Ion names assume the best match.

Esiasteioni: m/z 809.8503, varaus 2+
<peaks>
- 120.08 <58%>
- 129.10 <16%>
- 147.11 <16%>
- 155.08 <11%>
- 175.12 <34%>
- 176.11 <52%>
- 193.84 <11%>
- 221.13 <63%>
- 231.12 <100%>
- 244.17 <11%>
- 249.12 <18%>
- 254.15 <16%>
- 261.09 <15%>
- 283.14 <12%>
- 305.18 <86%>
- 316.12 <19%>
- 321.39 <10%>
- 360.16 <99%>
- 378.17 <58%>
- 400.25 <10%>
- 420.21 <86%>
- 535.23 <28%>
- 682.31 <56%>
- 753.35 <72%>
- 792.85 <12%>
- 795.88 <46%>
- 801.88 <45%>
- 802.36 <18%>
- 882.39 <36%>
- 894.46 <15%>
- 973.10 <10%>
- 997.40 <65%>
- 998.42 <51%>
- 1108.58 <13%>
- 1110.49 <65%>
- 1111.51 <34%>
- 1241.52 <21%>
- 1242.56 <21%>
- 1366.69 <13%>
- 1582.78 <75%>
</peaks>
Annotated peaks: 147.11 is y1 +K; 305.18 is y3 +SA; 420.21 is y4 +N[+0.9840]; 535.23 is y5 +D; 682.31 is y6 +F; 753.35 is y7 +A; 882.39 is y8 +E; 997.40 is y9 +D; 1110.49 is y10 +L; 1241.52 is y11 +M; 249.12 is b2 +FT; 378.17 is b3 +E; 129.10 is y1-H2O; 231.12 is b2-H2O; 360.16 is b3-H2O; 221.13 is a2; 261.09 is internal EM; 316.12 is internal DEA; 120.08 is immonium F
Peptide candidates:
1. FTEMLDEAFDN[+0.9840]SAK, probability 0.99
Modifications: deamidation on N11
Elemental formula: C70H103N15O27S
Calculated mass: 1617.6869 Da
Matched intensity: 65%
Bonds covered: 11 of 13
From protein: Glycine N-methyltransferase (LOC113508201, A0A7E5X1C5)
Residues: 249-262
Residues whose order the peaks leave open: F1-T2, S12-A13

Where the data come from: Organisms in this study: Spodoptera frugiperda and Trichoplusia ni. Sample details: strain: High Five; material: cells; extract: tryptic peptides, high pH reversed-phase prefractionated; method: MaxQuant Andromeda peak list, HCD FTMS. Protein digestion was performed with trypsin. Fragment m/z values are singly charged equivalents where a charge could be assigned, and as recorded otherwise.